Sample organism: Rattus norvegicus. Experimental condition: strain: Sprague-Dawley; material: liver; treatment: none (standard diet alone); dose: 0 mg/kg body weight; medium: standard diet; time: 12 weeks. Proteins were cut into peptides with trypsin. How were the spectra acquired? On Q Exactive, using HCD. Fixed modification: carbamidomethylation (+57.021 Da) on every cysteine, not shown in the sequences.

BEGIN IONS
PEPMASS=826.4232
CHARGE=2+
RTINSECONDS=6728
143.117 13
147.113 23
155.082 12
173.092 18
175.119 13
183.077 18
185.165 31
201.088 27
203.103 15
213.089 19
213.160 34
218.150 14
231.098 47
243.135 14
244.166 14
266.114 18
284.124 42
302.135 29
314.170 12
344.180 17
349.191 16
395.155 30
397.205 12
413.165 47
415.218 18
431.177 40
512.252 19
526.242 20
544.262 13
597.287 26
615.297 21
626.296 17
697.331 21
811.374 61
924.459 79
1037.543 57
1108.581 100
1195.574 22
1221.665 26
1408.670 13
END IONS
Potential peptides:
- EATEIAILNANYMAK [firm]
Modified residues: none
Theoretical neutral mass: 1650.8287 Da
Precursor error: +1.9 ppm
Share of listed intensity explained: 79%
Order not shown by the fragments: E1-A2
Fragment annotation: y10 = 1108.581 | y8 = 924.459 | y7 = 811.374 | y9 = 1037.543 | internal TE = 231.098 | b4-H2O = 413.165 | b3-H2O = 284.124 | b4 = 431.177 | b3 = 302.135 | b2 = 201.088 | b6-H2O = 597.287 | y11 = 1221.665 | y1 = 147.113 | y6 = 697.331 | b6 = 615.297 | internal TE-H2O = 213.089 | y4 = 512.252 | b2-H2O = 183.077 | a2 = 173.092 | internal ATEI = 415.218 | internal TEI = 344.180 | y5 = 626.296 | y3 = 349.191 | internal TE-CO = 203.103 | y2 = 218.150 | internal EI = 243.135 | b5 = 544.262 | internal EIA = 314.170